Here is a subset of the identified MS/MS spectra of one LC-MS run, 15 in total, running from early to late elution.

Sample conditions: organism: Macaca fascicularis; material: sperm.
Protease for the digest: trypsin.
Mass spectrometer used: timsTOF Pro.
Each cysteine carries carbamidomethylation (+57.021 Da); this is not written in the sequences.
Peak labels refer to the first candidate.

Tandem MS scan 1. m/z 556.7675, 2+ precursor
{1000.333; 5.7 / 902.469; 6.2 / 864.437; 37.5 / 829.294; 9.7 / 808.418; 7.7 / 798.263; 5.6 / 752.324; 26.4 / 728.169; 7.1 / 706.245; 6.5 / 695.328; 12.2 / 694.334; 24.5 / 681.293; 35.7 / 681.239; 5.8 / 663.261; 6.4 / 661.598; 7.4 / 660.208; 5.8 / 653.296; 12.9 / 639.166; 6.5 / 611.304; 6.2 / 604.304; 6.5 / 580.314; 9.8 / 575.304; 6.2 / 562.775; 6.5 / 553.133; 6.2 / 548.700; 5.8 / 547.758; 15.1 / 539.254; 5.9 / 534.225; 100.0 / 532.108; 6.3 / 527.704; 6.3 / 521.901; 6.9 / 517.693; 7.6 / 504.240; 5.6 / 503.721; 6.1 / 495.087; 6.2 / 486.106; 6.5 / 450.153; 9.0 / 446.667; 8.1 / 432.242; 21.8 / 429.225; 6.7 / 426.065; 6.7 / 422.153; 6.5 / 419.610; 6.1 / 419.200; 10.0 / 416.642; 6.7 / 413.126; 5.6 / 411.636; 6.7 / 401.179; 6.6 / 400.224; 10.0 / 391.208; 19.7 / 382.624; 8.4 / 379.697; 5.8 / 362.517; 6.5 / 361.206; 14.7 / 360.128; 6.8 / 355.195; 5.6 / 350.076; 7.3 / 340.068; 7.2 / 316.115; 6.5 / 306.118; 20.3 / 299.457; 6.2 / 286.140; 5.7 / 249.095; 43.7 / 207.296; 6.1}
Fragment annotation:
y3	361.206
y4	432.242
y6	694.334
y8	864.437
b2	249.095
b3	306.118
b4	419.200
b5	534.225
b6	681.293
b7	752.324
a6	653.296
precursor-H2O++	547.758
Suggested sequence: [Gln->pyro-Glu]-QHGLDFAVDK (almost certain)
Theoretical neutral mass: 1111.5298 Da; Mass error: -8.4 ppm; Measured neutral mass: 1111.520 Da

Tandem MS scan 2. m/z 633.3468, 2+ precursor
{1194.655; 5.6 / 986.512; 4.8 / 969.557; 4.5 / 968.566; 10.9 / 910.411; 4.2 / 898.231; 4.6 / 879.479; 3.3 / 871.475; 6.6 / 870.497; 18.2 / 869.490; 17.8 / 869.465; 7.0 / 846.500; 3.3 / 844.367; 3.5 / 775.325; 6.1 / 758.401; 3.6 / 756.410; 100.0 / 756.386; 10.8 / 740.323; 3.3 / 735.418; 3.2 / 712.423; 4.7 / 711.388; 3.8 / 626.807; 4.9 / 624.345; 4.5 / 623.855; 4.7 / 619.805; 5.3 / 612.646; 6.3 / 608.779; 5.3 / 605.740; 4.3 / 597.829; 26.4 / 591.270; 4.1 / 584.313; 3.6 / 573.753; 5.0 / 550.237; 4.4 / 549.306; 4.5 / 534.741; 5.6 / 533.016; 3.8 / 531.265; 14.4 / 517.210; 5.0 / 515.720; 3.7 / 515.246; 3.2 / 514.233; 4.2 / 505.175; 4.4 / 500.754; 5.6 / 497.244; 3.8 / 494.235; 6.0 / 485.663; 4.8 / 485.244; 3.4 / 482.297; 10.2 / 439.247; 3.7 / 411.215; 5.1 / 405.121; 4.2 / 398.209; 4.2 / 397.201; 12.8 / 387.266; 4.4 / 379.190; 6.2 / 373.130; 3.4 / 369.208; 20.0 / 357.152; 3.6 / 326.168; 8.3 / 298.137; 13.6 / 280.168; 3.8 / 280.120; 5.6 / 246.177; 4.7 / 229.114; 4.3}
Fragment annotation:
y4	531.265
y6	756.410
y7	869.490
y8	968.566
y9++	549.306
y10	1194.655
y10++	597.829
b3	298.137
b4	397.201
y4-NH3	514.233
b4-H2O	379.190
a4	369.208
precursor-H2O++	624.345
internal-EV	229.114
internal-PEV	326.168
internal-PEVL	439.247
y7 13C	870.497
Suggested sequence: APEVLPKPQMR (almost certain)
Theoretical neutral mass: 1264.6962 Da; Mass error: -13.5 ppm; Measured neutral mass: 1264.679 Da

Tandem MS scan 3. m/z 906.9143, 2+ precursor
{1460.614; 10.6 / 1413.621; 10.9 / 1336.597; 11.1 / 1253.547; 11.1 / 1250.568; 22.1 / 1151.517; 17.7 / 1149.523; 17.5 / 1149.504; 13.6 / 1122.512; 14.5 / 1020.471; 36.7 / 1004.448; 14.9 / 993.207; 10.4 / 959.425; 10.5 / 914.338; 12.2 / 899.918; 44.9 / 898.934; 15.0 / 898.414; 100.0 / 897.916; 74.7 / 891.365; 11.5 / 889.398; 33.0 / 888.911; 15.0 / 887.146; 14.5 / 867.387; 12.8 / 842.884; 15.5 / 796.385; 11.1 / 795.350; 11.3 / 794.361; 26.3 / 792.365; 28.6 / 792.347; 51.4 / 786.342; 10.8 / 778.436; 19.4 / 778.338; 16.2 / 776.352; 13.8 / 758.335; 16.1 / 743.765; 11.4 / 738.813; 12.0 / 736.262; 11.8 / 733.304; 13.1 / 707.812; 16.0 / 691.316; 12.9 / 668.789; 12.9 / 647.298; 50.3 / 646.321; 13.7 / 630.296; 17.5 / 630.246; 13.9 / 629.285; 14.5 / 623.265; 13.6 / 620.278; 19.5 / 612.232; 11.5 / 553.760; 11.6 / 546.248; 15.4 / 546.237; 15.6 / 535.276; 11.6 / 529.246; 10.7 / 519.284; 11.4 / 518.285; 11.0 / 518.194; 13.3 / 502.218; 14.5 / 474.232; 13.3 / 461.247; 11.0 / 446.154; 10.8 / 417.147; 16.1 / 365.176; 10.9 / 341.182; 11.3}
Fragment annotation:
y5	620.278
y6	691.316
y7	792.365
y9	1020.471
y10	1149.523
y11	1250.568
y12	1413.621
y14++	786.342
y15++	842.884
b10	1122.512
y9-NH3++	502.218
b5-NH3	546.248
b6-H2O	646.321
b6-NH3	647.298
b7-NH3	776.352
b8-NH3	891.365
b9-NH3	1004.448
b12-NH3	1336.597
precursor-H2O++	897.916
precursor-NH3++	898.414
Suggested sequence: QLGTYTEDITACGQQK (almost certain)
Theoretical neutral mass: 1811.8360 Da; Mass error: -12.1 ppm; Measured neutral mass: 1811.814 Da

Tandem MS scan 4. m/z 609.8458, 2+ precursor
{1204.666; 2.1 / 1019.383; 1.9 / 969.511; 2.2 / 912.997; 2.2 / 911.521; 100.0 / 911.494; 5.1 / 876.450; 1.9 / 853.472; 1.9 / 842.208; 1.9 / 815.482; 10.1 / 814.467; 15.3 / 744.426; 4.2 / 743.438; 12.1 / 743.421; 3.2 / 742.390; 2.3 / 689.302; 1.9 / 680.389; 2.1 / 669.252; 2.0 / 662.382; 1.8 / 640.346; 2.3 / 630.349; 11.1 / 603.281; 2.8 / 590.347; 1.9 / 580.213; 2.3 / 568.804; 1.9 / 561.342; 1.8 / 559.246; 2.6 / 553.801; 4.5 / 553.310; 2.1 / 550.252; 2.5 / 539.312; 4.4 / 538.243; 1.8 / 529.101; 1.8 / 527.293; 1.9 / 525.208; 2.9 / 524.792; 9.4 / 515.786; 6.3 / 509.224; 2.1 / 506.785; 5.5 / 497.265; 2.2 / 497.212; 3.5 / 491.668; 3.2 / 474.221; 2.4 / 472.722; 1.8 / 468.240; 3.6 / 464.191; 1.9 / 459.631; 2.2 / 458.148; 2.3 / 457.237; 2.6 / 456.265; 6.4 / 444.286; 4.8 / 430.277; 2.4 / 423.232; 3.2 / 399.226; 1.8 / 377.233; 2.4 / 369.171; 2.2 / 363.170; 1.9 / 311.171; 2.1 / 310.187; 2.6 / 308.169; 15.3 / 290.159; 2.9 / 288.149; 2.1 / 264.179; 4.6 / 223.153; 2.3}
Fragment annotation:
y4	444.286
y6	630.349
y7	743.438
y8	814.467
y9	911.521
y9++	456.265
y10++	524.792
y11++	553.310
b3	308.169
y8-NH3++	399.226
y10-H2O++	515.786
b3-H2O	290.159
internal-PALAD	468.240
Suggested sequence: LGHPALADVLGR (almost certain)
Theoretical neutral mass: 1217.6881 Da; Mass error: -9.0 ppm; Measured neutral mass: 1217.677 Da

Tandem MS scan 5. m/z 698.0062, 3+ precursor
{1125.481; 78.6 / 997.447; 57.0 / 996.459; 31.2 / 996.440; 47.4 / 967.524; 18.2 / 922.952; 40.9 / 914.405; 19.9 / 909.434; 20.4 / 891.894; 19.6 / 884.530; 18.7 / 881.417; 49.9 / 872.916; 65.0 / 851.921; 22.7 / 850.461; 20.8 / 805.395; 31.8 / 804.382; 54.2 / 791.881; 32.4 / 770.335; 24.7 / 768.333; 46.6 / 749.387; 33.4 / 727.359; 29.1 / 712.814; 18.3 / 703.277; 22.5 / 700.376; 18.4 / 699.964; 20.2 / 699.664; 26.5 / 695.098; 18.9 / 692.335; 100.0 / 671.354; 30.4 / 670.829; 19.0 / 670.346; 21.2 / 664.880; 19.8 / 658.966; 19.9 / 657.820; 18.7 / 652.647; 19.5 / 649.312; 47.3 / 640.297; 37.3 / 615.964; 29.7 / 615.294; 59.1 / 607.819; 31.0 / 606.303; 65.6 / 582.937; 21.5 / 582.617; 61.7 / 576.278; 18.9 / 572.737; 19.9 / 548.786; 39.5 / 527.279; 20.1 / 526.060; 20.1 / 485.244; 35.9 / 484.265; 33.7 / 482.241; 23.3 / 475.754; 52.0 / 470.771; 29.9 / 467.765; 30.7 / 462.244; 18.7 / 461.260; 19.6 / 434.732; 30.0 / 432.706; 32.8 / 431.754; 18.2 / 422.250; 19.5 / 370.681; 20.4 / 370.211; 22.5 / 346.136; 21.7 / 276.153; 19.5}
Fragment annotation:
y2	276.153
y6	768.333
y7	881.417
y8	996.440
y9	1125.481
y14++	804.382
y15++	872.916
b4	485.244
b8++	434.732
b9	967.524
b9++	484.265
b10++	548.786
b11++	606.303
b13++	727.359
b14++	791.881
b9-NH3++	475.754
precursor-NH3+++	692.335
y8 13C	997.447
Suggested sequence: FTVHGKPTVEDLEEFSEK (almost certain)
Theoretical neutral mass: 2091.0161 Da; Mass error: -9.2 ppm; Measured neutral mass: 2090.997 Da

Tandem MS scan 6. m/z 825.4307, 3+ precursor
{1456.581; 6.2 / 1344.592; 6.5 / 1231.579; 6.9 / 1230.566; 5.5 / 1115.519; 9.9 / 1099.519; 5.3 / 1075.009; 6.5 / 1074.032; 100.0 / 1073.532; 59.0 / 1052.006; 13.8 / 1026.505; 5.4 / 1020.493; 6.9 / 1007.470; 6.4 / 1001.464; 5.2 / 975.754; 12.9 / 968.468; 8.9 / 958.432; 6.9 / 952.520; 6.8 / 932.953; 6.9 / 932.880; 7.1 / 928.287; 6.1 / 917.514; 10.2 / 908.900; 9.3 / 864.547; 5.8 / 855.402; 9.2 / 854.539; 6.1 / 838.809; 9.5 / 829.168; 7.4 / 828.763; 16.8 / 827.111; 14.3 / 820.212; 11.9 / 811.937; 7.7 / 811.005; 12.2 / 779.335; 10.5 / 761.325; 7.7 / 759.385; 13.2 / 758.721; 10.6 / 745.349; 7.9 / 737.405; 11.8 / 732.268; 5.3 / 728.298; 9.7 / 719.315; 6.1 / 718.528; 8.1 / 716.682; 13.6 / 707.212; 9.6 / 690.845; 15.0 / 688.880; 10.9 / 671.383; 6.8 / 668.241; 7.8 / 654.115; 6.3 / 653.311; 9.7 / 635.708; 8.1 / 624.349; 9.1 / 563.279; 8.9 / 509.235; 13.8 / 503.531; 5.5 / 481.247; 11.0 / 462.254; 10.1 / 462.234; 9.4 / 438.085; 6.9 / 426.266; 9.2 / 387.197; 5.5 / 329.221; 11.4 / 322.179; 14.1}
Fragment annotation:
y5	653.311
y8	1001.464
y11	1344.592
y16++	932.953
y17++	968.468
y19++	1073.532
y20+++	758.721
b3	329.221
b4	426.266
b13++	688.880
b14++	737.405
y19++ 13C	1074.032
Suggested sequence: SLKPLARPPGLDMPFSNTTEFR (highly likely)
Theoretical neutral mass: 2473.2788 Da; Mass error: -3.4 ppm; Measured neutral mass: 2473.270 Da

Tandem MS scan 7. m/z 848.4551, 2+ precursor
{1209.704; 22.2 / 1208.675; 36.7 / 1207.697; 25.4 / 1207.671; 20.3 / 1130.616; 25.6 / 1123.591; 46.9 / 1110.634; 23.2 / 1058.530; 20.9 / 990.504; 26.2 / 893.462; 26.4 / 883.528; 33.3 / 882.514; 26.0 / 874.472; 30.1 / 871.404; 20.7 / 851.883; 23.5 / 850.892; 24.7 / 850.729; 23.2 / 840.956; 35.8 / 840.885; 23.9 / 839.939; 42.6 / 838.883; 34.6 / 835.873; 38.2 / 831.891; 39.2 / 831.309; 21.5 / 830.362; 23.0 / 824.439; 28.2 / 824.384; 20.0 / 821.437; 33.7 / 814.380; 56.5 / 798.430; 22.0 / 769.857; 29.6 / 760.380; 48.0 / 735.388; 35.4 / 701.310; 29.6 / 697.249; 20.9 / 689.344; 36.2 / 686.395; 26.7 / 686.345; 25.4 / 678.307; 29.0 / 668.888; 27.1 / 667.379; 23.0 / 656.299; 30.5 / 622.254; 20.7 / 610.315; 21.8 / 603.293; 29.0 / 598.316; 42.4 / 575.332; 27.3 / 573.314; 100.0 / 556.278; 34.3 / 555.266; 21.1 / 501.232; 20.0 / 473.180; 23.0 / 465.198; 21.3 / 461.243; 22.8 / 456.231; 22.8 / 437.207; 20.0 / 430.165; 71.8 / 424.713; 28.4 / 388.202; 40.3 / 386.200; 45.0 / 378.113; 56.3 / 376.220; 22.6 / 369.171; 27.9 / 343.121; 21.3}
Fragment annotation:
y5	573.314
y6	686.395
y8	882.514
y10	1110.634
y11	1207.697
b7	701.310
b8	814.380
b9++	456.231
b11	1123.591
b4-H2O	343.121
precursor-NH3++	839.939
Suggested sequence: [Acetyl]-SSSGKPDLPVLPTDLK (highly likely)
Theoretical neutral mass: 1694.9091 Da; Mass error: -7.9 ppm; Measured neutral mass: 1694.896 Da

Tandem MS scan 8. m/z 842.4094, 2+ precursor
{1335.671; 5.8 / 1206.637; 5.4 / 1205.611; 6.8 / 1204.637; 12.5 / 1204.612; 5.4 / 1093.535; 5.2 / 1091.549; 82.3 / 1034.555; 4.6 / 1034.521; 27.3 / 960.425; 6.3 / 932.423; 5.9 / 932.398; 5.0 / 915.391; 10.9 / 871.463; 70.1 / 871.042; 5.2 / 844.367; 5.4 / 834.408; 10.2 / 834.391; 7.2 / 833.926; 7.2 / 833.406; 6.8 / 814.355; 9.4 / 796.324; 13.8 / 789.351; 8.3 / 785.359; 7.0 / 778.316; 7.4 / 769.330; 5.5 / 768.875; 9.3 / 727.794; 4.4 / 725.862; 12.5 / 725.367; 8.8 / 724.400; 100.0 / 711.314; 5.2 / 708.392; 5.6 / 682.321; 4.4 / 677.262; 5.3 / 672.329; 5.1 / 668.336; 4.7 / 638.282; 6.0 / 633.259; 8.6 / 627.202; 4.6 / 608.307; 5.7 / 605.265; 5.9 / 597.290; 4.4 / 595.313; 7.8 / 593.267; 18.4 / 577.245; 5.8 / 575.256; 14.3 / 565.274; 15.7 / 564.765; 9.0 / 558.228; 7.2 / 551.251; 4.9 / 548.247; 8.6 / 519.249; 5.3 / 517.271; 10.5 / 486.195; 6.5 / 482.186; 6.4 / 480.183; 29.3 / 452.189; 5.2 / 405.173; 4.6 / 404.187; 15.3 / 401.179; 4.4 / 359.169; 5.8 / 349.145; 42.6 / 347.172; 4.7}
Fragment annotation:
y6	724.400
y7	871.463
y8	1034.521
y9	1091.549
y10	1204.637
y11	1335.671
y11++	668.336
y12++	725.367
y13++	768.875
b3	349.145
b4	480.183
b5	593.267
b8	960.425
b5-H2O	575.256
b6-NH3	633.259
b7-NH3	796.324
a4	452.189
a5	565.274
a8	932.423
precursor-H2O++	833.406
internal-NML	359.169
y12++ 13C	725.862
Suggested sequence: FSNMLGYFPTTIHR (almost certain)
Theoretical neutral mass: 1682.8239 Da; Mass error: -11.7 ppm; Measured neutral mass: 1682.804 Da

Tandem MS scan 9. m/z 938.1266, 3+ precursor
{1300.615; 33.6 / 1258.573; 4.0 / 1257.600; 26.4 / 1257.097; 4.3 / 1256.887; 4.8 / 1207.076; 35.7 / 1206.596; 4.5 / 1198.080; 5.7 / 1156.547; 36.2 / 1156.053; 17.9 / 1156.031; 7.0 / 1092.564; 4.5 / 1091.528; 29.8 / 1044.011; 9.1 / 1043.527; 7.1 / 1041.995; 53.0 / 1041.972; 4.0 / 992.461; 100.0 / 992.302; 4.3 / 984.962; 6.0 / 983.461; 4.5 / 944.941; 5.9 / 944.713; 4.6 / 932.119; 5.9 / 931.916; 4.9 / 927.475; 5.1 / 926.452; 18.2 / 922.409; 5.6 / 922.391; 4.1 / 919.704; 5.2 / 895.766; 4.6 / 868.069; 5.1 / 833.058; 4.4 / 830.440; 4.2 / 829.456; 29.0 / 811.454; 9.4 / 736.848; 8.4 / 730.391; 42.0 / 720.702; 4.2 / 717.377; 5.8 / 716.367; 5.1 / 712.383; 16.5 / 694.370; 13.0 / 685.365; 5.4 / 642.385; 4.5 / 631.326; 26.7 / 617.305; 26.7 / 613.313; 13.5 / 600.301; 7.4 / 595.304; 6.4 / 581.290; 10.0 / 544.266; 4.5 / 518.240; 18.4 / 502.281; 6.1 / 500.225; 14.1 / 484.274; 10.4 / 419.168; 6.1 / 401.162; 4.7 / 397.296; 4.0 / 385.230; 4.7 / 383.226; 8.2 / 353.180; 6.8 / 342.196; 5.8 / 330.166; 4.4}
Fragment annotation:
y7	922.409
y12++	736.848
y17++	992.461
y18++	1041.995
y19++	1091.528
y20++	1156.053
y22++	1257.097
y23++	1300.615
b5	502.281
b6	631.326
b7	730.391
b8	829.456
y17-H2O++	983.461
b4-H2O	383.226
b5-H2O	484.274
b6-H2O	613.313
b7-H2O	712.383
b8-H2O	811.454
precursor-H2O+++	932.119
y20++ 13C	1156.547
Suggested sequence: IVSTTEVVPALDDLNSHVTCSVYHR (highly likely)
Theoretical neutral mass: 2811.3861 Da; Mass error: -10.0 ppm; Measured neutral mass: 2811.358 Da

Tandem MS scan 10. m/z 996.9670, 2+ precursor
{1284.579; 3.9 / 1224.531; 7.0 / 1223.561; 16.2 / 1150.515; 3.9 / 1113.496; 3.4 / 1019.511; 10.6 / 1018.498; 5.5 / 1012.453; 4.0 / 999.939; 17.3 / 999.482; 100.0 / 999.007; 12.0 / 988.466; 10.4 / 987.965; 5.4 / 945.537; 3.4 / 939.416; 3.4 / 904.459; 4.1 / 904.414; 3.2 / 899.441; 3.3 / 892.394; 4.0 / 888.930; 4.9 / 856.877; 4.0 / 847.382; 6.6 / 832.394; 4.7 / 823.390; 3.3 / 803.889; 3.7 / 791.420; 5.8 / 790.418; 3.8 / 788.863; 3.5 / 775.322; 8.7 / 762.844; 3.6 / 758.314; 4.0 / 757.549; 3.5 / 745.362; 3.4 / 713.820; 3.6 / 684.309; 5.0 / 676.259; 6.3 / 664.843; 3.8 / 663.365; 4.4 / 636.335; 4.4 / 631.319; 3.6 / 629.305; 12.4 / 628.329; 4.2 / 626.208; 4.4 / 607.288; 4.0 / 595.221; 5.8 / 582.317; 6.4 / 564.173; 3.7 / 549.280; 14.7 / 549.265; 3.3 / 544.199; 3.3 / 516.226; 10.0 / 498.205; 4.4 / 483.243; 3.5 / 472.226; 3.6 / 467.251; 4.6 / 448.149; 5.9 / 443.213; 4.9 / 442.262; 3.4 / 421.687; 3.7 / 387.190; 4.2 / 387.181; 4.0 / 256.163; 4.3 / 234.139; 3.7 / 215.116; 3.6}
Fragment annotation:
y2	234.139
y5	549.280
y7	790.418
y8	904.459
y9	1018.498
y14++	803.889
y15++	832.394
y16++	888.930
b4	387.181
b5	516.226
b6	629.305
y15-H2O++	823.390
b5-H2O	498.205
precursor-H2O++	987.965
precursor-NH3++	988.466
Suggested sequence: DTLGELNTMNNQLSDLSK (almost certain)
Theoretical neutral mass: 1991.9470 Da; Mass error: -13.8 ppm; Measured neutral mass: 1991.919 Da

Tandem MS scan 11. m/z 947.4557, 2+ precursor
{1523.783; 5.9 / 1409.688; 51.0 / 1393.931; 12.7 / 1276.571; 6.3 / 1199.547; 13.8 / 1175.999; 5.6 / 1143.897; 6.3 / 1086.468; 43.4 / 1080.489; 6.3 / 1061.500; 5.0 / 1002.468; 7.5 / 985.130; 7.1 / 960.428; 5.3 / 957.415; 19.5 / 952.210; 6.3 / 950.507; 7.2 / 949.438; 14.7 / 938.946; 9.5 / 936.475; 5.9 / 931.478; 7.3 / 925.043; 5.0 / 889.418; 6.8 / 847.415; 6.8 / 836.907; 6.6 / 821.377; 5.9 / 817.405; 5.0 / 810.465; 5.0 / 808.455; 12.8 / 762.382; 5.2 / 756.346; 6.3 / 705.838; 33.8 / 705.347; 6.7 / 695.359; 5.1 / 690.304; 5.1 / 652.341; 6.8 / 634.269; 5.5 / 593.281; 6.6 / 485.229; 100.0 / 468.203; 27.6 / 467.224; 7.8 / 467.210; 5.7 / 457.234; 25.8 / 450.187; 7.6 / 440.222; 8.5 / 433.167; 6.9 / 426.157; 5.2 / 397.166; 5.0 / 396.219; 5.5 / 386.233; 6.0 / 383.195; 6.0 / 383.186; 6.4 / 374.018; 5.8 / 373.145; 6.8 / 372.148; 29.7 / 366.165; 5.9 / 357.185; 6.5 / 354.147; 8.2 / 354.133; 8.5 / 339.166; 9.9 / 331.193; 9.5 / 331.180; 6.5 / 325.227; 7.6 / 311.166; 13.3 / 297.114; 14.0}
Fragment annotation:
y3	331.193
y5	593.281
y6	756.346
y8	957.415
y9	1086.468
y10	1199.547
y12	1409.688
y12++	705.347
y15++	847.415
b4	372.148
b5	485.229
b7	695.359
b8	808.455
b3-H2O	297.114
b4-H2O	354.147
b5-H2O	467.224
b5-NH3	468.203
a5	457.234
precursor-NH3++	938.946
Suggested sequence: EANGLPLIESNYFDPSK (almost certain)
Theoretical neutral mass: 1892.9156 Da; Mass error: -9.9 ppm; Measured neutral mass: 1892.897 Da

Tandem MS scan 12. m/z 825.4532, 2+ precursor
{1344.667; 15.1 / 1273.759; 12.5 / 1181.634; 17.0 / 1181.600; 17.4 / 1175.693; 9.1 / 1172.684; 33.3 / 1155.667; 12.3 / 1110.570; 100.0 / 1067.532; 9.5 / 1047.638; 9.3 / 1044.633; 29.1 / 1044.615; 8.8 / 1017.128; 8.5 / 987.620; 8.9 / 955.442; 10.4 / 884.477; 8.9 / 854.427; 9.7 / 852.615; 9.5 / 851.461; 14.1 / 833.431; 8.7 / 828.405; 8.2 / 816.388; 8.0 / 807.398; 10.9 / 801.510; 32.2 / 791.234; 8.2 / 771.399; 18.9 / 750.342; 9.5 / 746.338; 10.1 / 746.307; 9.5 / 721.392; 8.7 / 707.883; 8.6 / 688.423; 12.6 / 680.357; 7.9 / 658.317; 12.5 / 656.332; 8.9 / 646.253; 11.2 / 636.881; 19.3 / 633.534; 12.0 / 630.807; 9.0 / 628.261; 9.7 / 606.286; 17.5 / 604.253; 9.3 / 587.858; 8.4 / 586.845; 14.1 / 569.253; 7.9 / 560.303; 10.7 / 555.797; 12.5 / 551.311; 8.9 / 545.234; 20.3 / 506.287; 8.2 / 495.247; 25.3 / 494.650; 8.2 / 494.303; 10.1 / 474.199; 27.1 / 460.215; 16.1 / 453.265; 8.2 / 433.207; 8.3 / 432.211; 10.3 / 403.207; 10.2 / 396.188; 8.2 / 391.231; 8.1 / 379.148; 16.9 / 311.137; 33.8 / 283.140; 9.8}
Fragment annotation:
y6	688.423
y7	801.510
y9	987.620
y9++	494.303
y10	1044.633
y11	1172.684
y11++	586.845
b6	606.286
b8	750.342
y11-NH3	1155.667
b5-H2O	460.215
Suggested sequence: YGASVQGSVLSLSLLR (highly likely)
Theoretical neutral mass: 1648.9148 Da; Mass error: -13.9 ppm; Measured neutral mass: 1648.892 Da

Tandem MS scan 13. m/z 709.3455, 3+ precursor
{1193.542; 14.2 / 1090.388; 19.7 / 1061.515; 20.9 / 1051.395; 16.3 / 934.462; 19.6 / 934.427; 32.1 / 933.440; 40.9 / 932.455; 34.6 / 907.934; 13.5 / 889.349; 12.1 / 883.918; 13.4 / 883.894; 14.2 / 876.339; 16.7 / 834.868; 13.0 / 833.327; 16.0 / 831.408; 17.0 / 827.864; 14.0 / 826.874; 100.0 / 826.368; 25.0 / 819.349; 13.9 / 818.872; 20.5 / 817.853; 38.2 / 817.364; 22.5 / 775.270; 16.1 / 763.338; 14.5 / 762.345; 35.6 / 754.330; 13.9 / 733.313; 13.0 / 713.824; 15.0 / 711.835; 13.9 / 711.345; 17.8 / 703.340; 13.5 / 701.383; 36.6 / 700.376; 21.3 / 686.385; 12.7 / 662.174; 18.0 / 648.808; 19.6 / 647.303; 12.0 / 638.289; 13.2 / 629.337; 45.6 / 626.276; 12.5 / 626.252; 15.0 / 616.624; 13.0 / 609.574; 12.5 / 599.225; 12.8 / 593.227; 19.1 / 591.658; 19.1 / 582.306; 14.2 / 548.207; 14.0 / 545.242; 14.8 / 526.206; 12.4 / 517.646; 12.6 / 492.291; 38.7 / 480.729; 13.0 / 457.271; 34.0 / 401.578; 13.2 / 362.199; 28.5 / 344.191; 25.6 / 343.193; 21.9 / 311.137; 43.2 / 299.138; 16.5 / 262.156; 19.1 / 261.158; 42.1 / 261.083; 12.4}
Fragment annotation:
y4	492.291
y5	629.337
y6	700.376
y8	932.455
y9	1061.515
y11++	647.303
y12++	711.835
y13++	762.345
y14++	826.368
y16++	933.440
b2	261.158
b3	362.199
y11-H2O++	638.289
y14-H2O++	817.364
y14-NH3++	817.853
b3-H2O	344.191
b4-H2O	457.271
b6-H2O	686.385
precursor-H2O+++	703.340
internal-TLQ	343.193
Suggested sequence: FLTLQTETMETMAHGLFR (highly likely)
Theoretical neutral mass: 2125.0336 Da; Mass error: -8.9 ppm; Measured neutral mass: 2125.015 Da

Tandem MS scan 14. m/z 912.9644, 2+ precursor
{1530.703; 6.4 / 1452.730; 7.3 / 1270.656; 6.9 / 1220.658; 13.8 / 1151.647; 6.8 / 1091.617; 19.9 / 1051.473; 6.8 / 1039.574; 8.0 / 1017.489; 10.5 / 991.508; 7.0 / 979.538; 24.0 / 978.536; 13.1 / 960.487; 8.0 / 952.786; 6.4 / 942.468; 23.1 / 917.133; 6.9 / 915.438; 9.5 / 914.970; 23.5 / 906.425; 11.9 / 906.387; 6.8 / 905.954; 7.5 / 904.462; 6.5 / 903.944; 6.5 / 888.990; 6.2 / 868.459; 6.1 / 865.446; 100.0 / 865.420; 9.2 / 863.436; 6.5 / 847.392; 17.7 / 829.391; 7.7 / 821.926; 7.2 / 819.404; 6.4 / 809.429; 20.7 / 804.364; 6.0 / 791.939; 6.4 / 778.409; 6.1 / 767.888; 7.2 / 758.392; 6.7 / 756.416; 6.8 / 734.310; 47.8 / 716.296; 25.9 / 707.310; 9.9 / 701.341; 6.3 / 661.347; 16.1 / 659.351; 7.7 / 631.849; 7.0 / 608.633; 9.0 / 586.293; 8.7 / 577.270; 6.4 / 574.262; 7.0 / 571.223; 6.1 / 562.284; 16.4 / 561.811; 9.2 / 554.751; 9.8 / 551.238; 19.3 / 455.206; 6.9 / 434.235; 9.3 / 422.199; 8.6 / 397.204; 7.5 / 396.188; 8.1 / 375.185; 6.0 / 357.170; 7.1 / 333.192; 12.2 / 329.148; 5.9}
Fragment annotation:
y2	333.192
y3	434.235
y4	562.284
y7	865.446
y8	978.536
y9	1091.617
y10	1220.658
b4	375.185
b7	734.310
b8	847.392
b9	960.487
b10	1017.489
y13-NH3++	767.888
b4-H2O	357.170
b7-H2O	716.296
b8-H2O	829.391
b9-H2O	942.468
a8	819.404
precursor-H2O++	903.944
precursor-NH3++	904.462
Suggested sequence: TTATTEELLGFVQTWK (highly likely)
Theoretical neutral mass: 1823.9305 Da; Mass error: -8.9 ppm; Measured neutral mass: 1823.914 Da

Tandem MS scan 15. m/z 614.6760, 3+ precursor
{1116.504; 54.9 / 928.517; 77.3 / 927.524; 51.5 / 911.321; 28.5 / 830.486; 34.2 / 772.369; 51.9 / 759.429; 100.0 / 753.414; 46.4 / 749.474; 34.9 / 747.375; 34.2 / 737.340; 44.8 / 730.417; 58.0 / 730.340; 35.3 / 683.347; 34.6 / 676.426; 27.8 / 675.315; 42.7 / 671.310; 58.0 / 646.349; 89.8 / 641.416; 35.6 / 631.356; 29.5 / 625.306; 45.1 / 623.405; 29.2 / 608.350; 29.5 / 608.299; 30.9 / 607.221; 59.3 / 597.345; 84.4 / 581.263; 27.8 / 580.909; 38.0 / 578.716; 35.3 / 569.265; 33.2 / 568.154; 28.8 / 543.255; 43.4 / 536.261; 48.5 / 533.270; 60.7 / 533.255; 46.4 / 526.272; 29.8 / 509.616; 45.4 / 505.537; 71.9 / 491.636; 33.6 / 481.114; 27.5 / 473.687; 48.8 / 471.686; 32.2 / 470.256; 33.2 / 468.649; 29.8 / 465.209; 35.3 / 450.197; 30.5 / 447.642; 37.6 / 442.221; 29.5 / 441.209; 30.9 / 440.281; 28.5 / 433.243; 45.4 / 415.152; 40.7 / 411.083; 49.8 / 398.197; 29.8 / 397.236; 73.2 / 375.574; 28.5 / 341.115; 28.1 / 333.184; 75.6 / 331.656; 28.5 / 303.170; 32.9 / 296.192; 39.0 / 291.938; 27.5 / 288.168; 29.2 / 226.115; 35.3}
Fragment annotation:
y2	333.184
y4	533.270
y5	646.349
y6	759.429
y7	830.486
y8	927.524
b6	641.416
b4-H2O	397.236
b6-H2O	623.405
Suggested sequence: IITSILCNPALLAEWK (highly likely)
Theoretical neutral mass: 1841.0121 Da; Mass error: -3.2 ppm; Measured neutral mass: 1841.006 Da